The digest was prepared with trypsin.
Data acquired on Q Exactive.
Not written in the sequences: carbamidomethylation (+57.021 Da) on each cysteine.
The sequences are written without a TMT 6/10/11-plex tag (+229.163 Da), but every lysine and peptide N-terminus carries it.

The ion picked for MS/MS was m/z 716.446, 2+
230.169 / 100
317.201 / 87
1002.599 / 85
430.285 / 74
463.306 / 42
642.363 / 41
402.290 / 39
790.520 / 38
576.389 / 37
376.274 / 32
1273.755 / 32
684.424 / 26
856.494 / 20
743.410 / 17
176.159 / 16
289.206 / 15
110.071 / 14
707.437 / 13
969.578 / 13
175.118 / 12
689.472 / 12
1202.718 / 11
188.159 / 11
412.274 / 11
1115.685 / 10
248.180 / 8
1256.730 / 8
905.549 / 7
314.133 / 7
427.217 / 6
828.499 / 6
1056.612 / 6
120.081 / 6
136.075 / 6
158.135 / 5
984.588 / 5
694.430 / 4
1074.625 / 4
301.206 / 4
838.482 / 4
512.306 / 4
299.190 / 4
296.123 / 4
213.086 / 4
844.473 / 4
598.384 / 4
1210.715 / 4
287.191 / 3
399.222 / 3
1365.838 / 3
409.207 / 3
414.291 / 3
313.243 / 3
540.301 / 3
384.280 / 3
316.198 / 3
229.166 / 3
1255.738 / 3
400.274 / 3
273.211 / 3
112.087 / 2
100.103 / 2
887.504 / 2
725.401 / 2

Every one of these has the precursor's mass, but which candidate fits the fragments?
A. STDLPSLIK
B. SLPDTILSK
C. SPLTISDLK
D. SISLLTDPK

Answer B: SLPDTILSK.

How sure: very strong
Annotation: tag ion (230.169), b1 (317.201), y7 (1002.599), b2 (430.285), y2 (463.306), b4 (642.363), a2 (402.290), y5 (790.520), y3 (576.389), y1 (376.274), b6 (856.494), b5 (743.410), a1 (289.206), prec-H2O++ (707.437), b7 (969.578), y4 (689.472), b2-H2O (412.274), y8 (1115.685), y6 (905.549), internal PDT (314.133), internal LPDT (427.217), a6 (828.499), b8 (1056.612), y7-H2O (984.588), b6-H2O (838.482), internal PDT-H2O (296.123), internal PD (213.086), internal PDTIL (540.301), b5-H2O (725.401)